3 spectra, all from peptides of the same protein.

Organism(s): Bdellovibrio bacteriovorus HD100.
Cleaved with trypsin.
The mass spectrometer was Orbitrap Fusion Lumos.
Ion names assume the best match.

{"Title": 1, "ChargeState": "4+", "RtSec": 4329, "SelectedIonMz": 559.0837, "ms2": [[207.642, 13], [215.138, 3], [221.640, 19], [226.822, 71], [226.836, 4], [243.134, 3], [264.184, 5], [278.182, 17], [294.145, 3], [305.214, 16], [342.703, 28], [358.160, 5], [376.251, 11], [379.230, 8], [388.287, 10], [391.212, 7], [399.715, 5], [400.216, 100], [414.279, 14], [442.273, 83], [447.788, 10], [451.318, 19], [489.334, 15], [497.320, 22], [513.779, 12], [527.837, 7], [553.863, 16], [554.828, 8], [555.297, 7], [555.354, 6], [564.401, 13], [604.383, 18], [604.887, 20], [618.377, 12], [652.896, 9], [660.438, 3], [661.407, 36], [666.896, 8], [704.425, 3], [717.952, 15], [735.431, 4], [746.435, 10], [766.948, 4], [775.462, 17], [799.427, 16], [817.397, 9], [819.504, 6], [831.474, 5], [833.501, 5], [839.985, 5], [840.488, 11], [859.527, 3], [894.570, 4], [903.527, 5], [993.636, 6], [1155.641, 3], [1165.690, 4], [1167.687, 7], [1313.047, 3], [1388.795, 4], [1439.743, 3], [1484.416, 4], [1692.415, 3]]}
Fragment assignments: 894.570 = y(5) | 447.788 = y(5)^2+ | 993.636 = y(6) | 497.320 = y(6)^2+ | 553.863 = y(7)^2+ | 604.383 = y(8)^2+ | 661.407 = y(9)^2+ | 717.952 = y(10)^2+ | 775.462 = y(11)^2+ | 839.985 = y(12)^2+ | 442.273 = b(1) | 221.640 = b(1)^2+ | 555.354 = b(2) | 278.182 = b(2)^2+ | 342.703 = b(3)^2+ | 799.427 = b(4) | 400.216 = b(4)^2+ | 513.779 = b(6)^2+ | 652.896 = y(9)-NH3^2+ | 766.948 = y(11)-NH3^2+ | 831.474 = y(12)-NH3^2+ | 391.212 = b(4)-H2O^2+ | 555.297 = b(7)-H2O^2+ | 414.279 = a(1) | 554.828 = prec-NH3^4+ | 215.138 = internal-TL | 243.134 = internal-LE | 358.160 = internal-LED | 305.214 = intact tag | 604.887 = y(8)^2+ isotope
Peptide matches: {"[+304.2071]-HLEDLNTLVSLSK[+304.2071]R": 0.99}

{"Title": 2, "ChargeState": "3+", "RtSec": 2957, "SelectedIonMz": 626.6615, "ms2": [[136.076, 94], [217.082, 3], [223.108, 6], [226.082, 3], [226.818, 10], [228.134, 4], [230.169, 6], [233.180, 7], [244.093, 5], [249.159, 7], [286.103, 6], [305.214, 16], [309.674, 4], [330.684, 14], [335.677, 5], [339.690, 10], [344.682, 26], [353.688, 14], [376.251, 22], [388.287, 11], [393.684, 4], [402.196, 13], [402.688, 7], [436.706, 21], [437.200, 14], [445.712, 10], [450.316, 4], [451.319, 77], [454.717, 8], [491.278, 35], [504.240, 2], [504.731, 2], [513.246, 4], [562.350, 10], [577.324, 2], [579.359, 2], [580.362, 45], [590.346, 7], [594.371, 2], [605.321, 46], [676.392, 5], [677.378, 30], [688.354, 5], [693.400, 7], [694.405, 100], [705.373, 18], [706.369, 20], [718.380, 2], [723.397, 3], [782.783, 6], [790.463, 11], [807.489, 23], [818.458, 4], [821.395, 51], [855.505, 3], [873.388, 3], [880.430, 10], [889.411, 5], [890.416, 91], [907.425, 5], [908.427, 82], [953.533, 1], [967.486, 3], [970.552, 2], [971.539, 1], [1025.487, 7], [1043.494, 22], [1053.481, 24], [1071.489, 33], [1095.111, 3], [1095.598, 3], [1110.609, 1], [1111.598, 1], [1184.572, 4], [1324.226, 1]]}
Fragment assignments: 451.319 = y(1) | 580.362 = y(2) | 694.405 = y(3) | 807.489 = y(4) | 970.552 = y(5) | 376.251 = b(1) | 491.278 = b(2) | 605.321 = b(3) | 706.369 = b(4) | 821.395 = b(5) | 908.427 = b(6) | 1071.489 = b(7) | 1184.572 = b(8) | 562.350 = y(2)-H2O | 676.392 = y(3)-H2O | 677.378 = y(3)-NH3 | 790.463 = y(4)-NH3 | 953.533 = y(5)-NH3 | 688.354 = b(4)-H2O | 890.416 = b(6)-H2O | 1053.481 = b(7)-H2O | 577.324 = a(3) | 880.430 = a(6) | 1043.494 = a(7) | 217.082 = internal-TD | 226.082 = internal-NE-H2O | 228.134 = internal-IN | 244.093 = internal-NE | 136.076 = Y immonium | 305.214 = intact tag
Peptide matches: {"[+304.2071]-ADNTDSYINEK[+304.2071]": 0.99}

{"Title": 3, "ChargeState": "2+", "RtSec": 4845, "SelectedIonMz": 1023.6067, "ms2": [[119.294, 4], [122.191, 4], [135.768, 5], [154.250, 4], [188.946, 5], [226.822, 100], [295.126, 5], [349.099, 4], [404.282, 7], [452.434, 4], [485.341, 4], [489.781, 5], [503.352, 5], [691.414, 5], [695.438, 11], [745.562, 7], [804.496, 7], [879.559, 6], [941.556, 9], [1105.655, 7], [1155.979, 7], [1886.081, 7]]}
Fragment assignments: 695.438 = y(3) | 879.559 = y(5) | 1105.655 = y(7) | 404.282 = b(1) | 503.352 = b(2) | 691.414 = b(4) | 804.496 = b(5) | 941.556 = b(6) | 485.341 = b(2)-H2O
Peptide matches: {"[+304.2071]-VVMGLHPEIAPFK[+304.2071]": 0.99}

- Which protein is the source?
  Glycine--tRNA ligase (glyQS, Q6MNT9).

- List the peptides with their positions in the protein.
  HLEDLNTLVSLSKR (5-18), ADNTDSYINEK (102-112), VVMGLHPEIAPFK (338-350).

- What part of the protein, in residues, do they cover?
  38 out of 446 residues (9%).